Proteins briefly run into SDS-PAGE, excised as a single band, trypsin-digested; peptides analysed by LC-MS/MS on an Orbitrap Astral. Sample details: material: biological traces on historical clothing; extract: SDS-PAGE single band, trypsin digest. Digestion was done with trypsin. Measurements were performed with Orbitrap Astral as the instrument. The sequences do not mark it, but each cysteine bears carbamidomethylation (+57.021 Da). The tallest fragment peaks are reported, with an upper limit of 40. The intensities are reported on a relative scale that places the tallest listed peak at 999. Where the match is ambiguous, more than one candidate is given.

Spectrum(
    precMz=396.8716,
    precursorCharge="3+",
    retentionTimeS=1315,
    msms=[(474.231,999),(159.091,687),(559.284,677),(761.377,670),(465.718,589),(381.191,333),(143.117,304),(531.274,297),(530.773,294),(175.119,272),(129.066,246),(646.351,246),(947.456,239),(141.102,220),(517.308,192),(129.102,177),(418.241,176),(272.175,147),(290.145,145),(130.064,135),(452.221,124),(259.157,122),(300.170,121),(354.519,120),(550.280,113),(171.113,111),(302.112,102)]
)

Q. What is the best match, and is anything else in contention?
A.
1. AGLWDEVKDR (0.99)

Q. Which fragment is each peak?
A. 129.07 is b2; 143.12 is int. GL-CO; 159.09 is Imm-W; 171.11 is int. GL; 175.12 is y1; 259.16 is y4++; 272.18 is int. LW-CO; 290.15 is y2; 300.17 is int. LW; 302.11 is int. WD; 381.19 is y6++; 418.24 is y3; 465.72 is y7-NH3++; 474.23 is y7++; 517.31 is y4; 530.77 is y8++; 531.27 is y8++ 13C; 550.28 is y9-H2O++; 559.28 is y9++; 646.35 is y5; 761.38 is y6; 947.46 is y7